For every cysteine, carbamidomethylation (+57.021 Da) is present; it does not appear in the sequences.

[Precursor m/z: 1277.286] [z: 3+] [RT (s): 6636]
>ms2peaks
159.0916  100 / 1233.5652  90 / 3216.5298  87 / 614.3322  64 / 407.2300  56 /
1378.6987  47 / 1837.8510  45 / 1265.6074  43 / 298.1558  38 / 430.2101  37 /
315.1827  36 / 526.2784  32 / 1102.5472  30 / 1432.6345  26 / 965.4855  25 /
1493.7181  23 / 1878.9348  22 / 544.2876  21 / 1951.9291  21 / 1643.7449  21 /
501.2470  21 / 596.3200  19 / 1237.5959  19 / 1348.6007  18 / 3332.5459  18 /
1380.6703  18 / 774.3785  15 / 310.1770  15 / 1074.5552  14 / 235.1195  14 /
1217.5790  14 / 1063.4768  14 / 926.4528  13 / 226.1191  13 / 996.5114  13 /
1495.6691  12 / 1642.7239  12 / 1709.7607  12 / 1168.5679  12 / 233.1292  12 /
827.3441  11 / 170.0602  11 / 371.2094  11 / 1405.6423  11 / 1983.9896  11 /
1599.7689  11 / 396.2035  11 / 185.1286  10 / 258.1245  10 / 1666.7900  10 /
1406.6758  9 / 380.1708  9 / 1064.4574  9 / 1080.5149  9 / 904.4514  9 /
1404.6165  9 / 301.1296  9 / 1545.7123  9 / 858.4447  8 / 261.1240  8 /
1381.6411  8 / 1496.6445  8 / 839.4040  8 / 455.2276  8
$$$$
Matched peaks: 310.1770 is y2 | 407.2300 is y3 | 544.2876 is y4 | 774.3785 is y6 | 1233.5652 is y10 | 1348.6007 is y11 | 1495.6691 is y12 | 1642.7239 is y13 | 1951.9291 is y16 | 3216.5298 is y26 | 185.1286 is b2 | 371.2094 is b3 | 614.3322 is b5 | 858.4447 is b14^2 | 1878.9348 is b15 | 996.5114 is b16^2 | 526.2784 is y4-H2O | 1599.7689 is y26-H2O^2 | 596.3200 is b5-H2O | 233.1292 is int(PY-CO) | 235.1195 is int(HP) | 258.1245 is int(AW) | 261.1240 is int(PY) | 301.1296 is int(HY) | 315.1827 is int(WK) | 430.2101 is int(WKD) | 501.2470 is int(AWKD) | 159.0916 is Imm-W
Rank 1: IAWKDPIENLNFHHYLPVFFDGLCETEHPYK [very likely, 90%]
Modifications: only the fixed ones; Bonds covered: 14 of 30; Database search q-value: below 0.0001

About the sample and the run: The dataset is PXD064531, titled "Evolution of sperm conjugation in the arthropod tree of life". Recorded for this sample: organism: Cuerna striata; material: spermatostyles (pooled from several males); extract: SDS-PAGE gel slice, in-gel tryptic digest; fraction: gel slice 4. Proteins were cut into peptides with trypsin. MS used: Orbitrap Fusion Lumos.